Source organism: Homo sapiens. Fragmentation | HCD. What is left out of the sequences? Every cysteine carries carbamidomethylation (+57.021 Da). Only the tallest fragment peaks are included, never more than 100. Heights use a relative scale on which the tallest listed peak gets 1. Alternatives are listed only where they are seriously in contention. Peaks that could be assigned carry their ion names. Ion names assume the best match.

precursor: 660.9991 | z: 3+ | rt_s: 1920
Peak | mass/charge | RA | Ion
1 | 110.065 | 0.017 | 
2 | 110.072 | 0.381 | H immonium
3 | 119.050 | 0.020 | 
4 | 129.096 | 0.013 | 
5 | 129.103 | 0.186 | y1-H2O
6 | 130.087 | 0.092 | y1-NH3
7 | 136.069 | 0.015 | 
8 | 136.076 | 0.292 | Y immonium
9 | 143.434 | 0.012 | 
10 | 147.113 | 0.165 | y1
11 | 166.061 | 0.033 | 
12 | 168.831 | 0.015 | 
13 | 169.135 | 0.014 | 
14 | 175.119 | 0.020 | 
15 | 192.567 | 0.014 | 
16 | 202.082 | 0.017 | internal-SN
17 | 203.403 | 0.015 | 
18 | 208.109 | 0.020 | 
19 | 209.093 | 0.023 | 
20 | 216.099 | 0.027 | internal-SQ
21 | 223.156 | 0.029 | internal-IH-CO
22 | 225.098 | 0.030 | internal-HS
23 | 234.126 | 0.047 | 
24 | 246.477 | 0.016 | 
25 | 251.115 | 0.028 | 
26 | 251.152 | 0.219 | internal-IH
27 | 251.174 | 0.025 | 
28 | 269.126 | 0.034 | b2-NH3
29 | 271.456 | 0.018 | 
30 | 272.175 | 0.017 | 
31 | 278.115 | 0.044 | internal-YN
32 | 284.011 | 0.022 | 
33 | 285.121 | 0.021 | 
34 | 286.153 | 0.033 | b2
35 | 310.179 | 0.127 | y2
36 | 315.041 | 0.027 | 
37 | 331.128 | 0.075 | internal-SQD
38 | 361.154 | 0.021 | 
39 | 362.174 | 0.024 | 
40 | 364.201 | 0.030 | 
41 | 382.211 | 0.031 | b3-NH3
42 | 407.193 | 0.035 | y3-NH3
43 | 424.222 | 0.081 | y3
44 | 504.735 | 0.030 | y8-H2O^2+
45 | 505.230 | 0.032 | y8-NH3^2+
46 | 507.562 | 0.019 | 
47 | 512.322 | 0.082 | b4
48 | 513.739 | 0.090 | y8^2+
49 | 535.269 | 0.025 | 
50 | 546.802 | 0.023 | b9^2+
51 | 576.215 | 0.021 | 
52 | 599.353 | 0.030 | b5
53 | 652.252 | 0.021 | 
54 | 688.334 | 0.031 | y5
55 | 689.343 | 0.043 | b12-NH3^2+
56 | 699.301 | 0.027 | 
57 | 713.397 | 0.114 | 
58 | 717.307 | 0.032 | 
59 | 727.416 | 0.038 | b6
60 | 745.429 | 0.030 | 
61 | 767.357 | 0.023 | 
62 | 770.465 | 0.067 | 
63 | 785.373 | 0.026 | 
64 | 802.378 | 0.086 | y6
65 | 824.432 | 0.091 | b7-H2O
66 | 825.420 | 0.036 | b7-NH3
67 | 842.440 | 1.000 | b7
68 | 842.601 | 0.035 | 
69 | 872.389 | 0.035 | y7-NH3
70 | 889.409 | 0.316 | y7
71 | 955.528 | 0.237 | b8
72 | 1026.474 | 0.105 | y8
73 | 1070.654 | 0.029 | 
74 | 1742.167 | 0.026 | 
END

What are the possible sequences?
Q[Deamidated]RLISQDIHSNTYNYK, probability 0.99

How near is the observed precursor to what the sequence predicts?
Computed m/z 660.9973, giving +2.7 ppm error.

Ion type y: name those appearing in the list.
y1, y2, y3, y5, y6, y7 and y8.

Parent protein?
60S ribosomal export protein NMD3 (NMD3, Q96D46), residues 224 to 239.

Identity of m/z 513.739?
The ion y8^2+ accounts for m/z 513.739: the last 8 residues (HSNTYNYK), charge 2+.